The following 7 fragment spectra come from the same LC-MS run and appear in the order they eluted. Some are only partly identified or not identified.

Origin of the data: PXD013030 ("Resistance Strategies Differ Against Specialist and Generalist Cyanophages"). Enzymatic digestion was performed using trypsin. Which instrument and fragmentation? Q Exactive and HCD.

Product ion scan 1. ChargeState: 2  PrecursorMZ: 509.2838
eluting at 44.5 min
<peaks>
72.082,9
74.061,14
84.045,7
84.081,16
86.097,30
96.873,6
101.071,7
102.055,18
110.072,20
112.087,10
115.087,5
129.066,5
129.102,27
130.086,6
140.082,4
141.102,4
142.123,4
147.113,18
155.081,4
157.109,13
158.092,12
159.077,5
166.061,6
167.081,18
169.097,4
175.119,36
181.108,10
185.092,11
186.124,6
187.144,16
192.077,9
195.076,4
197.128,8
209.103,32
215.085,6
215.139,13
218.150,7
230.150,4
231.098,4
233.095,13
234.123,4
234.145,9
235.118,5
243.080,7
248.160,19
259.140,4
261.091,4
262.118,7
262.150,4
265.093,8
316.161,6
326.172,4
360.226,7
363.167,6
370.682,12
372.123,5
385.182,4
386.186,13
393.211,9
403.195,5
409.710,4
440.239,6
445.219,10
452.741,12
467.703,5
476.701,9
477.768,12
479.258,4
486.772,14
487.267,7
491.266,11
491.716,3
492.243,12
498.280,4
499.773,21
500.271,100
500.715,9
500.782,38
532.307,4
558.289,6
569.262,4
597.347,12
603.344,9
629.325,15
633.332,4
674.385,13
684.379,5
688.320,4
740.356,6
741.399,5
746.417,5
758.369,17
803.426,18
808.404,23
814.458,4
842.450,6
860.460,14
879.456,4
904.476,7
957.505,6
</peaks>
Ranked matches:
1. LTEAAEK[Carbamidomethyl]AK, 0.60
2. LTEAAE[Carbamidomethyl]KAK, 0.15
The fragments leave the site open.
Fragment assignments, assuming the first: 74.06 immonium T | 84.05 immonium E-H2O | 84.08 immonium K-NH3 | 86.10 immonium L/I | 102.06 immonium E | 129.10 y1-H2O | 130.09 y1-NH3 | 147.11 y1 | 187.14 a2 | 197.13 b2-H2O | 215.14 b2 | 218.15 y2 | 326.17 b3-H2O | 393.21 y7-H2O²⁺ | 452.74 y8²⁺ | 500.27 p-H2O²⁺ | 532.31 y4 | 603.34 y5 | 674.39 y6 | 803.43 y7 | 904.48 y8

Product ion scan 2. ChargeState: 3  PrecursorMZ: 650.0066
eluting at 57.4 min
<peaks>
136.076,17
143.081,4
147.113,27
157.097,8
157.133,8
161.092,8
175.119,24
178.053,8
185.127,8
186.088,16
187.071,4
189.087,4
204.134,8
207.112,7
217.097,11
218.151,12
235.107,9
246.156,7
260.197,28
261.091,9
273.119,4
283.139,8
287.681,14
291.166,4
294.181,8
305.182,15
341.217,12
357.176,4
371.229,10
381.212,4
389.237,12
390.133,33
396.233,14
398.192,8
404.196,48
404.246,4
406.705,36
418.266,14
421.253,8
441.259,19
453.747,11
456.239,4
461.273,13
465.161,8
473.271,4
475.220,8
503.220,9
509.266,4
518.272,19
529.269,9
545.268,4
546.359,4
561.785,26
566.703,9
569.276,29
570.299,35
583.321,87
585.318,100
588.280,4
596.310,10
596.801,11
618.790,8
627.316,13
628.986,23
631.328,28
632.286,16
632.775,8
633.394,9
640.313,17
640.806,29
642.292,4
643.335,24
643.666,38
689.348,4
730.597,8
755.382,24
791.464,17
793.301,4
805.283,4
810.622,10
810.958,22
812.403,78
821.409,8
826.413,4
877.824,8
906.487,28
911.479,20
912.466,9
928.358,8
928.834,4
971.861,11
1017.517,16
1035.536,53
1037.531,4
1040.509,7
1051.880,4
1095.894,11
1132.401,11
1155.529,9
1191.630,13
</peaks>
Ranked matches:
1. RGQVEGQGVEDGTSKISAK via the M+2 peak, 0.99
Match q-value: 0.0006
Fragment assignments: 147.11 y1 | 157.10 GV internal | 161.09 TS-CO internal | 186.09 GQ internal | 187.07 EG internal | 189.09 TS internal | 218.15 y2 | 305.18 y3 | 357.18 QVE internal | 396.23 y8²⁺ | 398.19 b8-NH3²⁺ | 406.71 b8²⁺ | 418.27 y4 | 441.26 b4 | 453.75 y9²⁺ | 456.24 b9²⁺ | 509.27 y10-H2O²⁺ | 518.27 y10²⁺ | 546.36 y5 | 569.28 b11-H2O²⁺ | 570.30 b5 | 596.31 y12²⁺ | 627.32 b6 | 633.39 y6 | 643.34 p-H2O³⁺ | 643.67 p-NH3³⁺ | 755.38 b7 | 791.46 y8 | 812.40 b8 | 821.41 b16²⁺ | 906.49 y9 | 911.48 b9 | 1017.52 y10-H2O | 1035.54 y10 | 1040.51 b10 | 1155.53 b11 | 1191.63 y12

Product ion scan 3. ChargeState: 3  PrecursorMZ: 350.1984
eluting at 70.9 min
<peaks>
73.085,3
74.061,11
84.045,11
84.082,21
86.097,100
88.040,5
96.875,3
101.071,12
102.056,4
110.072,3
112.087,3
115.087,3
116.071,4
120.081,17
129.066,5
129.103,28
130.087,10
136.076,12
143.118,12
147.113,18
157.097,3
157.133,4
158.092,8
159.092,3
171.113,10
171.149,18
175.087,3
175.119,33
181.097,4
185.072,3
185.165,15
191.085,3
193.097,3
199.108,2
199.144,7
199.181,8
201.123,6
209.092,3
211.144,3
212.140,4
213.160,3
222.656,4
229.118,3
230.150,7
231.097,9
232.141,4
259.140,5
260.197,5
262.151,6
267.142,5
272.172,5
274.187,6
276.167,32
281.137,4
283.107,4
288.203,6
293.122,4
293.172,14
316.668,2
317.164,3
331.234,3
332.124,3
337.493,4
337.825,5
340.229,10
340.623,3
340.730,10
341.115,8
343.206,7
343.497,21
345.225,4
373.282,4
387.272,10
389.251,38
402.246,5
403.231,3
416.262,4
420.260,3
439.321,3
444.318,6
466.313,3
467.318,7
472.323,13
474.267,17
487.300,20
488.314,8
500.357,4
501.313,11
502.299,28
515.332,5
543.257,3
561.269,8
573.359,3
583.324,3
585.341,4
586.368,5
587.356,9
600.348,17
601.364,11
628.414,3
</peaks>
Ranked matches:
1. TKEW[Oxidation]VITR, 0.75
Fragment assignments: 74.06 a1 | 84.05 immonium E-H2O | 84.08 immonium K-NH3 | 86.10 immonium L/I | 102.06 immonium E | 112.09 immonium R-NH3 | 158.09 y1-NH3 | 159.09 immonium W | 175.12 y1 | 212.14 b2-H2O | 230.15 b2 | 259.14 y2-NH3 | 276.17 y2 | 281.14 b4²⁺ | 389.25 y3 | 474.27 y7²⁺ | 543.26 b4-H2O | 561.27 b4

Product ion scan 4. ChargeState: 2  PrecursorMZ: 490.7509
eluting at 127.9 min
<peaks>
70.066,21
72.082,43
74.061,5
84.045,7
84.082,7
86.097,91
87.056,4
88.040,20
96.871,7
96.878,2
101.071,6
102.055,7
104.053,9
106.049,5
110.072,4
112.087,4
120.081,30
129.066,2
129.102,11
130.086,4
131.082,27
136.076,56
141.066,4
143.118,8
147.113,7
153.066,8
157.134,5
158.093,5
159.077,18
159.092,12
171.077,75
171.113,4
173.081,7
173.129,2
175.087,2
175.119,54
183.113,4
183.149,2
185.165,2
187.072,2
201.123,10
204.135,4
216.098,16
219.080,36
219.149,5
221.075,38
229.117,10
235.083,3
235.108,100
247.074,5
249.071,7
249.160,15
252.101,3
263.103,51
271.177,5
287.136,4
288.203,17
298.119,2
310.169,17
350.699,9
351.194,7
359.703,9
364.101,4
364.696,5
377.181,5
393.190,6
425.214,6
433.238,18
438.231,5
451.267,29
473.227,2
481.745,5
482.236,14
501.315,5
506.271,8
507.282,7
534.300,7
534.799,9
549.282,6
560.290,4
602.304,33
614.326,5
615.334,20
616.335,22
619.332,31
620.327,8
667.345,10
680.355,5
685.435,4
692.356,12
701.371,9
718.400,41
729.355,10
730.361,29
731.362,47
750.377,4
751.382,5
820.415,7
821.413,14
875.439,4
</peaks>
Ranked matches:
1. SAGAWLMSR via the M+2 peak, 0.75
Fragment assignments: 86.10 immonium L/I | 104.05 immonium M | 112.09 immonium R-NH3 | 131.08 a2 | 141.07 b2-H2O | 158.09 y1-NH3 | 159.08 b2 | 159.09 immonium W | 175.12 y1 | 216.10 b3 | 287.14 b4 | 393.19 y3 | 506.27 y4 | 692.36 y5 | 820.42 y7 | 821.41 y7+i

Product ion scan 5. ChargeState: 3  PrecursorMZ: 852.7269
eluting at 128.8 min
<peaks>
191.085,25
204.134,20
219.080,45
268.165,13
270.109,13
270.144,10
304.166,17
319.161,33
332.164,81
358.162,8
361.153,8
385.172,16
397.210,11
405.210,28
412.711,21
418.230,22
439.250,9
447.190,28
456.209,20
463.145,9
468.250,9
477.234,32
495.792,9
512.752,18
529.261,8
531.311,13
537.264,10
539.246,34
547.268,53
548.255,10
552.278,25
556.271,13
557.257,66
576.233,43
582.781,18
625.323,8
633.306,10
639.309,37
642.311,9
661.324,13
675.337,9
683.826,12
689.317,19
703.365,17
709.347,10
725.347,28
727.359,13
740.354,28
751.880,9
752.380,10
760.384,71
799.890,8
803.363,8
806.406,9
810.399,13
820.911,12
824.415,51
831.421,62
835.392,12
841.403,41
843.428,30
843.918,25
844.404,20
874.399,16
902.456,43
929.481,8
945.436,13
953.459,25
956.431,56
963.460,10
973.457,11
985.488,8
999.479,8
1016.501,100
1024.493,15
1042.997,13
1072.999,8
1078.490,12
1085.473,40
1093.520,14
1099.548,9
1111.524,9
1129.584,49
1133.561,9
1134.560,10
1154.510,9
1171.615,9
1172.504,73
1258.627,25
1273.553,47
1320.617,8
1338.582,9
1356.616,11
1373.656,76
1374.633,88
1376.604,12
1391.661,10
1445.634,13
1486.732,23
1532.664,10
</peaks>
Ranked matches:
1. PATDATPAVEASATTSEDTTSFTER, 0.99
Mass error: +3.0 ppm
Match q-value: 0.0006
Fragment assignments: 268.17 PAV internal | 270.14 b3 | 304.17 y2 | 385.17 b4 | 397.21 PAVE internal | 405.21 y3 | 456.21 b5 | 529.26 a6 | 539.25 b6-H2O | 552.28 y4 | 557.26 b6 | 639.31 y5 | 725.35 b8 | 740.35 y6 | 806.41 b9-H2O | 824.42 b9 | 841.40 y7 | 953.46 b10 | 956.43 y8 | 1024.49 b11 | 1085.47 y9 | 1093.52 b12-H2O | 1111.52 b12 | 1172.50 y10 | 1273.55 y11 | 1445.63 y13 | 1532.66 y14

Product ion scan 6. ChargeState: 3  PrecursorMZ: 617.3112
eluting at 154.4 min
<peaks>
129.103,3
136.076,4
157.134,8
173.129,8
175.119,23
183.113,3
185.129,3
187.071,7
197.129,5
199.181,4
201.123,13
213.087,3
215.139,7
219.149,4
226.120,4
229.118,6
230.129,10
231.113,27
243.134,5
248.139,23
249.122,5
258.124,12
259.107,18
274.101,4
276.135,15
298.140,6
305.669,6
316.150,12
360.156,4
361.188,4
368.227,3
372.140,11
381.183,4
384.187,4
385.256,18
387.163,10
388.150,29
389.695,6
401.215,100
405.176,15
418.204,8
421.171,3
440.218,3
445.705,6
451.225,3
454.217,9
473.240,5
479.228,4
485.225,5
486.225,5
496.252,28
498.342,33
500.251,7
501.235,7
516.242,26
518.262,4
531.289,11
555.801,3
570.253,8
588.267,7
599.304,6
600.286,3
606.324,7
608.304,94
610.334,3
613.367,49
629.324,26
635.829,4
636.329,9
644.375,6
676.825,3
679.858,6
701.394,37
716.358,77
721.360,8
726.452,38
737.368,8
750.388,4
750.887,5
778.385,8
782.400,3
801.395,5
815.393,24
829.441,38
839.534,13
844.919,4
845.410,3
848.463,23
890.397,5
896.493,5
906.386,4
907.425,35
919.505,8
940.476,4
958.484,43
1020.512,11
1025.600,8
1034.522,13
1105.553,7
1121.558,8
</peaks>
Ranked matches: unassigned

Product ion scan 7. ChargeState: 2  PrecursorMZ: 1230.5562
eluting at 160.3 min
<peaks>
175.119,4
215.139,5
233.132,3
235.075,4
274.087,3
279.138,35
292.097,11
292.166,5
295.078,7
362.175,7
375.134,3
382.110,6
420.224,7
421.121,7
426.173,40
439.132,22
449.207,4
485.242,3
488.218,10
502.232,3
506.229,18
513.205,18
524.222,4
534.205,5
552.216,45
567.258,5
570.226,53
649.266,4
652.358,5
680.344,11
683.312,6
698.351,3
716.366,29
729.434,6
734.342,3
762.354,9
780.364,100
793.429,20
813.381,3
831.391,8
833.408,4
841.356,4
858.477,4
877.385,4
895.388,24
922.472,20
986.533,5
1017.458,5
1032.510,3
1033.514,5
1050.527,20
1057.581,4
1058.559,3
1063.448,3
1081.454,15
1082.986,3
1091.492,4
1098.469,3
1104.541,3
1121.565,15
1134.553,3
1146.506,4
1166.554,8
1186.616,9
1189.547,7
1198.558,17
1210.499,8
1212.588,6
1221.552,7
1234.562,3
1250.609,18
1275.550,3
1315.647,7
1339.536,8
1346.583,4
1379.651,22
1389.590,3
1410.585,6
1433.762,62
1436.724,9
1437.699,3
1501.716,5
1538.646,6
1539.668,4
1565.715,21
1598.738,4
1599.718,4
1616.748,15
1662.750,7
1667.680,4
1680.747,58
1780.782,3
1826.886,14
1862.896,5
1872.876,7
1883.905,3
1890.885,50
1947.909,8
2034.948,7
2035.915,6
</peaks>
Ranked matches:
1. YKQM[Oxidation]LLEQAEEGEDPIGSMM[Dioxidation]I, 0.50
2. YKQM[Oxidation]LLEQAEEGEDPIGSM[Dioxidation]MI, 0.40
The fragments leave the site open.
Fragment assignments, assuming the first: 292.17 b2 | 295.08 MM[Dioxidation] internal | 382.11 SMM[Dioxidation] internal | 420.22 b3 | 426.17 y3 | 439.13 GSMM[Dioxidation] internal | 513.21 y4 | 552.22 y5-H2O | 567.26 b4 | 570.23 y5 | 649.27 PIGSMM[Dioxidation] internal | 680.34 b5 | 683.31 y6 | 729.43 b6-CH4SO | 762.35 y7-H2O | 780.36 y7 | 793.43 b6 | 858.48 b7-CH4SO | 877.39 y8-H2O | 895.39 y8 | 922.47 b7 | 986.53 b8-CH4SO | 1032.51 b8-H2O | 1050.53 b8 | 1063.45 y10-H2O | 1081.45 y10 | 1104.54 b9-NH3 | 1121.57 b9 | 1186.62 b10-CH4SO | 1198.56 p-CH4SO²⁺ | 1210.50 y11 | 1221.55 p-H2O²⁺ | 1250.61 b10 | 1315.65 b11-CH4SO | 1339.54 y12 | 1379.65 b11 | 1410.59 y13 | 1501.72 b13-CH4SO | 1538.65 y14 | 1565.72 b13 | 1616.75 b14-CH4SO | 1667.68 y15 | 1680.75 b14 | 1826.89 b16-CH4SO | 1862.90 a16 | 1872.88 b16-H2O | 1883.91 b17-CH4SO | 1890.89 b16 | 1947.91 b17 | 2034.95 b18